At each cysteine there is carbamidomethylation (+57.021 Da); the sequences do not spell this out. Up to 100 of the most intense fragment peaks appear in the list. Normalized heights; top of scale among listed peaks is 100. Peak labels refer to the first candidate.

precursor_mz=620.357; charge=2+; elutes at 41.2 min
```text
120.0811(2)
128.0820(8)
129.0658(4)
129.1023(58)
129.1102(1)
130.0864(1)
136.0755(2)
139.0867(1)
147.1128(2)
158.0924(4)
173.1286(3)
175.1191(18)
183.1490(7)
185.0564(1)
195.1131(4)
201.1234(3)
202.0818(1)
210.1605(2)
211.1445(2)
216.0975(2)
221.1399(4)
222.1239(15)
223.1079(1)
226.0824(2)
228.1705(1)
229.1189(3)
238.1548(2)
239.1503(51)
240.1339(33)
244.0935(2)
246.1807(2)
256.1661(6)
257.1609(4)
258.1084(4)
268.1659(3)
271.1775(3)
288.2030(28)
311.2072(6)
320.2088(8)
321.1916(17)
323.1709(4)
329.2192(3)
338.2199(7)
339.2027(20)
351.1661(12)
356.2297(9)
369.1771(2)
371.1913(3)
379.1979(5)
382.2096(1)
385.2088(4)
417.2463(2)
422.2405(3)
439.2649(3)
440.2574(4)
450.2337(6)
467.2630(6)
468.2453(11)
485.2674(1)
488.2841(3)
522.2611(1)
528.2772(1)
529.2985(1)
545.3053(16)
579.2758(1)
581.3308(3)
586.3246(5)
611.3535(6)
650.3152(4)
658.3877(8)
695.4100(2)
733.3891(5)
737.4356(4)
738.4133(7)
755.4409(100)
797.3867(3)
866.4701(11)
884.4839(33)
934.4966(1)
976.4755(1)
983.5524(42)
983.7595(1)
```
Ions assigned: 129.0658 is GA internal | 158.0924 is y1-NH3 | 175.1191 is y1 | 183.1490 is PL-CO internal | 201.1234 is VE-CO internal | 211.1445 is PL internal | 228.1705 is KV internal | 229.1189 is VE internal | 239.1503 is b2-H2O | 240.1339 is b2-NH3 | 257.1609 is b2 | 258.1084 is GAE internal | 268.1659 is PLG internal | 271.1775 is y2-NH3 | 288.2030 is y2 | 338.2199 is b3-H2O | 339.2027 is b3-NH3 | 356.2297 is b3 | 371.1913 is LGAE internal | 417.2463 is y3 | 467.2630 is b4-H2O | 468.2453 is b4-NH3 | 485.2674 is b4 | 488.2841 is y4 | 528.2772 is y5-NH3 | 545.3053 is y5 | 581.3308 is PLGAEL internal | 611.3535 is precursor-H2O(2+) | 658.3877 is y6 | 695.4100 is b6 | 737.4356 is y7-H2O | 738.4133 is y7-NH3 | 755.4409 is y7 | 866.4701 is y8-H2O | 884.4839 is y8 | 934.4966 is b9-H2O | 983.5524 is y9
Interpretation: QKVEPLGAELR - 99%
Modifications: none | Elemental formula: C54H94N16O17 | Calculated mass: 1238.6983 Da | Intensity explained: 67% | Measured neutral mass: 1238.699 Da | Order taken from the database: Q1-K2

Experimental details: The proteins were cleaved with trypsin. Instrument: Q Exactive (fragmentation by HCD).